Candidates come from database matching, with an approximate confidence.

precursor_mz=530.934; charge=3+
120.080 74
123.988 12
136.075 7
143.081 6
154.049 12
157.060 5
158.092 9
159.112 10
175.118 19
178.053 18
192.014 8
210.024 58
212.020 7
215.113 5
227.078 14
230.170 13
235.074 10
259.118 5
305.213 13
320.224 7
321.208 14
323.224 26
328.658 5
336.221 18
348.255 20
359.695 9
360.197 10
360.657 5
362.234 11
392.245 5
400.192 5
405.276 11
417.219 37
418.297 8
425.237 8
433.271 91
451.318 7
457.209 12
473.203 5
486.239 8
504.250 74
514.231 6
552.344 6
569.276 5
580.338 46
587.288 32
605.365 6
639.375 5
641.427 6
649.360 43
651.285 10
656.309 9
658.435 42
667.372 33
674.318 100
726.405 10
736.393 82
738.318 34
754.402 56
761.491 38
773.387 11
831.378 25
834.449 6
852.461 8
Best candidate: (tmtpro)-GAFSSVSM(ox)SGGAGR [99%]
Molecular formula: C59[13C]7H108N18[15N]2O23S; Calculated monoisotopic mass: 1589.7792 Da; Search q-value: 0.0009; Precursor neutral mass: 1589.780 Da; Residues the ladder does not order: G11-G13
Peak annotations: 120.080 = immonium F, 158.092 = y(1)-NH3+, 175.118 = y(1)+, 215.113 = y(2)-NH3+, 235.074 = int. SM(ox), 305.213 = whole tag, 360.197 = y(4)+, 360.657 = y(8)-H2O++, 362.234 = b(1)+, 400.192 = y(5)-NH3+, 405.276 = a(2)+, 417.219 = y(5)+, 433.271 = b(2)+, 486.239 = y(6)-H2O+, 504.250 = y(6)+, 552.344 = a(3)+, 580.338 = b(3)+, 587.288 = y(7)-CH4SO+, 639.375 = a(4)+, 649.360 = b(4)-H2O+, 651.285 = y(7)+, 667.372 = b(4)+, 674.318 = y(8)-CH4SO+, 726.405 = a(5)+, 736.393 = b(5)-H2O+, 738.318 = y(8)+, 754.402 = b(5)+, 773.387 = y(9)-CH4SO+

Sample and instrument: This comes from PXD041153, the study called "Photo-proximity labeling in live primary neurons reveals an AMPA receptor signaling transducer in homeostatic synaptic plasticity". The sample was taken from Rattus norvegicus. Sample details: material: primary neurons. Proteolysis was carried out with trypsin. Acquired on Orbitrap Exploris 480. These are deconvoluted peaks, so an ion of higher charge, the precursor included, can appear at its 1+ m/z.